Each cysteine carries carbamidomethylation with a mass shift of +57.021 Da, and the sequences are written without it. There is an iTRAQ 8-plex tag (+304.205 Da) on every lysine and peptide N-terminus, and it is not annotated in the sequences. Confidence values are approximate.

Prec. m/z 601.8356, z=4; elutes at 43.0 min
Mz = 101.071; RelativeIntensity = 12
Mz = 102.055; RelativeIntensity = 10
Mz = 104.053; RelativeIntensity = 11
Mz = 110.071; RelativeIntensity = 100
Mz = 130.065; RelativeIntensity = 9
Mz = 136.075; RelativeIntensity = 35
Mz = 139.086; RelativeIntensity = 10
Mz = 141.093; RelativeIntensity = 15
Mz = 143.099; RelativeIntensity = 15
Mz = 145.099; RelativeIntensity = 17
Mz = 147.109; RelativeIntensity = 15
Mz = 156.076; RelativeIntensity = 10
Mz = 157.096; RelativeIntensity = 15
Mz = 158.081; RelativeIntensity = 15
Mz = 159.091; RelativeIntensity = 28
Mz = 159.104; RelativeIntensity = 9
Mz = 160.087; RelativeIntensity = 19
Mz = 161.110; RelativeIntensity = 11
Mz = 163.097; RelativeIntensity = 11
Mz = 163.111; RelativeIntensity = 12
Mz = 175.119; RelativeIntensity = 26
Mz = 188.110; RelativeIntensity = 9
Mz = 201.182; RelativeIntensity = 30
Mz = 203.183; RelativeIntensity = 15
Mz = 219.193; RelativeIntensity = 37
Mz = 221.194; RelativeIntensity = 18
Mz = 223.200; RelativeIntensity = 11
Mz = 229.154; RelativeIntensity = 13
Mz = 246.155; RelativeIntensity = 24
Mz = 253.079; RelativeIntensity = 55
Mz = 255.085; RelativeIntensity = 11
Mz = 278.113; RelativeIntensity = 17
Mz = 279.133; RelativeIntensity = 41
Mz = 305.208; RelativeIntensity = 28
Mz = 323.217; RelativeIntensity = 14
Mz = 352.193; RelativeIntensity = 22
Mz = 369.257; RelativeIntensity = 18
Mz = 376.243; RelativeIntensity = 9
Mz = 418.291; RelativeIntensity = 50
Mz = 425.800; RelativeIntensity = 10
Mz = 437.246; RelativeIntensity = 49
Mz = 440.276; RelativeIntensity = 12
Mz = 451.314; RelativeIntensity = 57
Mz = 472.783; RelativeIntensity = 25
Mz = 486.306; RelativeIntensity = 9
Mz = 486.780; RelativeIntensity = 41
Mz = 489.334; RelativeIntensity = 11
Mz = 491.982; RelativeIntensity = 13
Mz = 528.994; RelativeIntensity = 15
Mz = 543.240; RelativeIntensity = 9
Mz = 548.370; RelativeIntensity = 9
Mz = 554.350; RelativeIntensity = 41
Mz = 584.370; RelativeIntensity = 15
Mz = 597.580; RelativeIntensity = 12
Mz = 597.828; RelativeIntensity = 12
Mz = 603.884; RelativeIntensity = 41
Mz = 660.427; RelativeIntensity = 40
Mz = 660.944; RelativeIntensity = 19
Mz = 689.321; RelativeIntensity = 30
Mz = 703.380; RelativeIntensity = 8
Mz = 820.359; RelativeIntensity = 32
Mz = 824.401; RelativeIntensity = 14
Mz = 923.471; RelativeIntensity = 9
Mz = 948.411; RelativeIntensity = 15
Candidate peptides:
1. KIQEVLHQMGQEEAR - 99%
PTMs: only the fixed ones; Monoisotopic mass: 2403.3154 Da; Precursor error: -0.9 ppm; Explained intensity: 34%; Bond coverage: 10 of 14; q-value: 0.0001; Organism: Penaeus vannamei; Precursor neutral mass: 2403.313 Da; Residues the ladder does not order: Q3-E4, G10-E13
Explained peaks: [(175.119, "y(1)"), (246.155, "y(2)"), (689.321, "y(6)"), (820.359, "y(7)"), (948.411, "y(8)"), (543.240, "y(9)²⁺"), (369.257, "b(1)²⁺"), (425.800, "b(2)²⁺"), (554.350, "b(4)²⁺"), (603.884, "b(5)²⁺"), (660.427, "b(6)²⁺"), (486.306, "b(7)³⁺"), (528.994, "b(8)³⁺"), (597.580, "parent-NH3⁴⁺"), (101.071, "imm Q"), (102.055, "imm E"), (104.053, "imm M"), (110.071, "imm H"), (597.828, "parent-NH3⁴⁺ iso1")]

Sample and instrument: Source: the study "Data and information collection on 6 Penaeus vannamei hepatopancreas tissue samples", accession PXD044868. The biological material was derived from Penaeus vannamei. Recorded for this sample: material: hepatopancreas; treatment: white spot syndrome virus infection; time: 12 h post infection. Cleaved with trypsin. MS instrument: Q Exactive HF.